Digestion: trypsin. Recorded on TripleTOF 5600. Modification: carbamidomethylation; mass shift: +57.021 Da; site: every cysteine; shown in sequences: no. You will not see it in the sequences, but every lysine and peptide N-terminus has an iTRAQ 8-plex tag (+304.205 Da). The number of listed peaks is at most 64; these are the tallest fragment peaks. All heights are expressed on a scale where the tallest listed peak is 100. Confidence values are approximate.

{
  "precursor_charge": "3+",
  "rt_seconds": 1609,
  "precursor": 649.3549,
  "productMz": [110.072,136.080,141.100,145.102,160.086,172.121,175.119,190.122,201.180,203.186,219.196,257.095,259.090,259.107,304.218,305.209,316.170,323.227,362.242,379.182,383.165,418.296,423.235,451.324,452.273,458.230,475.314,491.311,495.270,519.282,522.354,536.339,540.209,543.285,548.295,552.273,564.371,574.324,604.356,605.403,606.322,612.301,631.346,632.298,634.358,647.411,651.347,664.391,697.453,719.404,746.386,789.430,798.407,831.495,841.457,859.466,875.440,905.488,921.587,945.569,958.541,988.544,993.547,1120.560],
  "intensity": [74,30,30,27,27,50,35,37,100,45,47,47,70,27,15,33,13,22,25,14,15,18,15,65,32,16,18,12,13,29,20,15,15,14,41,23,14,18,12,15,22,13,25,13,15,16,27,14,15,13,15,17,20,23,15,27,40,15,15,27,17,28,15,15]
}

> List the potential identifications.
GGETPIVLSHVVYDR
Conf.: almost certain, 98%

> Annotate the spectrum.
110.072 = imm. H, 175.119 = y1, 305.209 = whole tag, 423.235 = internal SHVV, 548.295 = b3, 552.273 = y4, 631.346 = b4-H2O, 651.347 = y5, 746.386 = b5, 841.457 = b6-H2O, 859.466 = b6, 875.440 = y7, 958.541 = b7

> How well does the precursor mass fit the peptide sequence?
Error in ppm: -7.6 (calculated m/z 649.3598).

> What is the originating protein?
TauD/TfdA-like domain-containing protein (Ahy_B08g094426, A0A444Y958), residues 138 to 152 (other genes whose proteins hold it: 1).